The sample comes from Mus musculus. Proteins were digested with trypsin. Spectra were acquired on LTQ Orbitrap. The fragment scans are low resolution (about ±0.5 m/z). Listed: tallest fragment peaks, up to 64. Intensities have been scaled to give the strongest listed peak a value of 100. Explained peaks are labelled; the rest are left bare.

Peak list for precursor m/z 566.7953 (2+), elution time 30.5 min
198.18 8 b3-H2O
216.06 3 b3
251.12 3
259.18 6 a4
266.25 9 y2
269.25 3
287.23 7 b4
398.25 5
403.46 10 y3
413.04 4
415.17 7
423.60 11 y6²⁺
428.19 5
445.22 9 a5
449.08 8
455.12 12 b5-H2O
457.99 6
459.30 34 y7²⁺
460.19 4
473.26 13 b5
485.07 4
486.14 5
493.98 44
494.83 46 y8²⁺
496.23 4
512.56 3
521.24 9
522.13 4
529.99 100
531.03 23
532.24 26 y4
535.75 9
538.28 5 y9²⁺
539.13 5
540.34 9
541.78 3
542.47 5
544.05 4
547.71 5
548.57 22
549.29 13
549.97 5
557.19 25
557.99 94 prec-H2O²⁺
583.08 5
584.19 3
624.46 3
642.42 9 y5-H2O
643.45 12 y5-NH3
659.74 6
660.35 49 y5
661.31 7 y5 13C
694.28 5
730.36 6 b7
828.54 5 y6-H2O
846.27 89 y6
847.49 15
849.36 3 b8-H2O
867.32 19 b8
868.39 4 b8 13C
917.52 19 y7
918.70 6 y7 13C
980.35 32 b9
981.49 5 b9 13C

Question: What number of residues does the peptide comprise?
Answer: The peptide has 10 residues.

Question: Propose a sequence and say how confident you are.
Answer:
- GSAAWQEHLK(+6)	99%

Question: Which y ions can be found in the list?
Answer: y2, y3, y4, y5, y6, y7, y8 and y9.

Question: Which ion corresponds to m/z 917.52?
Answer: m/z: 917.52 | Ion: y7 | Description: the last 7 residues (AWQEHLK), charge 1+

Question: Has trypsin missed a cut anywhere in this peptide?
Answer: No, none.